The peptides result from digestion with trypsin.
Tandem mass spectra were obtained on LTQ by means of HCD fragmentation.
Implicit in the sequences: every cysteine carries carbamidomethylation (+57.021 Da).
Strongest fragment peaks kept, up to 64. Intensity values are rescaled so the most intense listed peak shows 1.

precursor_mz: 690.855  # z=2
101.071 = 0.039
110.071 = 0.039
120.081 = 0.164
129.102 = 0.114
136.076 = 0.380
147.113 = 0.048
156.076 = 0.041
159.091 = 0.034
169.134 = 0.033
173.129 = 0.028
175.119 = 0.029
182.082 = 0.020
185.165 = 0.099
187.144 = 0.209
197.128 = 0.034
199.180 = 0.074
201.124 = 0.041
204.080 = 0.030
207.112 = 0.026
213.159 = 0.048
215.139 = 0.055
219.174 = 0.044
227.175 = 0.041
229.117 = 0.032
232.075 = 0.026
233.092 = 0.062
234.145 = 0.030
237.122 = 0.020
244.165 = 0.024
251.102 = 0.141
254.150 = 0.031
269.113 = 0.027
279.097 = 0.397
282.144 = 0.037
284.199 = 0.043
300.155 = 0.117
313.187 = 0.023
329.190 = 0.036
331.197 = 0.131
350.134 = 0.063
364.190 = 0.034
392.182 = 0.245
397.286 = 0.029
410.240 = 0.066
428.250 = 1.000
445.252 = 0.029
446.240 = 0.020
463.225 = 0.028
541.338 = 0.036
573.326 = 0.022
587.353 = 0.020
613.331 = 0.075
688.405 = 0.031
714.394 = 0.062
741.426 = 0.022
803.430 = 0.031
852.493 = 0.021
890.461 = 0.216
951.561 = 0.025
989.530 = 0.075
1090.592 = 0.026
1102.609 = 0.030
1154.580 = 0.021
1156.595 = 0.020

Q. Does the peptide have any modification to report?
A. No, none to report.

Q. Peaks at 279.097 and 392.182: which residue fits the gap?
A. gap=113.085; residue=leucine or isoleucine (L/I); residue mass=113.084

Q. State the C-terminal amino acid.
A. K = lysine.

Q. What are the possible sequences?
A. YDLVSDFLPPSK (prob. 0.99)

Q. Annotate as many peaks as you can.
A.
428.250: y4
279.097: b2
136.076: immonium Y
392.182: b3
890.461: y8
120.081: immonium F
251.102: a2
331.197: y3
129.102: y1-H2O
185.165: int LV-CO
989.530: y9
410.240: y4-H2O
350.134: int SDF
147.113: y1
213.159: int LV
201.124: int DL-CO
282.144: int PPS
541.338: y5
364.190: a3
229.117: int DL
803.430: y7
688.405: y6
234.145: y2
1102.609: y10
313.187: y3-H2O

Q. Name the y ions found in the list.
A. y1, y2, y3, y4, y5, y6, y7, y8, y9 and y10.

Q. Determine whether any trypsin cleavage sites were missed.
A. The peptide contains none.